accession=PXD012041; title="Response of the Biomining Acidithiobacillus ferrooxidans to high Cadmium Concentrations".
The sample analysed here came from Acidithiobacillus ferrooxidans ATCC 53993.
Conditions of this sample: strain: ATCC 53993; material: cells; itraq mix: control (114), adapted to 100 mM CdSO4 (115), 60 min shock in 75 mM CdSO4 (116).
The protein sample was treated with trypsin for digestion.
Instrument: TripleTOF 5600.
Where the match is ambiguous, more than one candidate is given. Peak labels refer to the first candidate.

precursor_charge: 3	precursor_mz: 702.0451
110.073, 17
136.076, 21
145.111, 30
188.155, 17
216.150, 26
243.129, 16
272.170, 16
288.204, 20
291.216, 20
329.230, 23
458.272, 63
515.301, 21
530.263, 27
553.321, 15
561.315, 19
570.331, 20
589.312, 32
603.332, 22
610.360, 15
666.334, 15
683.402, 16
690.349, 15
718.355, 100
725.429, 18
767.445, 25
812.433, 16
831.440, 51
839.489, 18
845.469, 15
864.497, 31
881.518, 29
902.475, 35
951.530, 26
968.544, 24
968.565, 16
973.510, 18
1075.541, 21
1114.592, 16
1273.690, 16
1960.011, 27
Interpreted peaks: 272.17 is y2+ | 968.57 is y9+ | 1273.69 is y12+ | 216.15 is b1+ | 329.23 is b2+ | 458.27 is b3+ | 589.31 is b4+ | 718.36 is b5+ | 831.44 is b6+ | 902.48 is b7+ | 973.51 is b8+ | 553.32 is y5-NH3+ | 767.45 is y7-NH3+ | 864.50 is y8-NH3+ | 951.53 is y9-NH3+ | 1114.59 is y10-NH3+ | 561.32 is a4+ | 136.08 is immonium Y | 145.11 is tag ion
Leading candidate: [iTRAQ4plex]-ALEMELAAYSPTLAARPR
Chance of being right: 0.99
Modified residues: an iTRAQ 4-plex tag on the N-terminus
Elemental formula: C90[13C]3H154N25[15N]O27S
Calculated mass: 2103.1268 Da
Precursor mass error: -6.4 ppm
Intensity explained: 59%
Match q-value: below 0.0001
Protein match: GTPase Obg (obg, B5ELU2)
Protein positions: 261-278
Organism: Acidithiobacillus ferrooxidans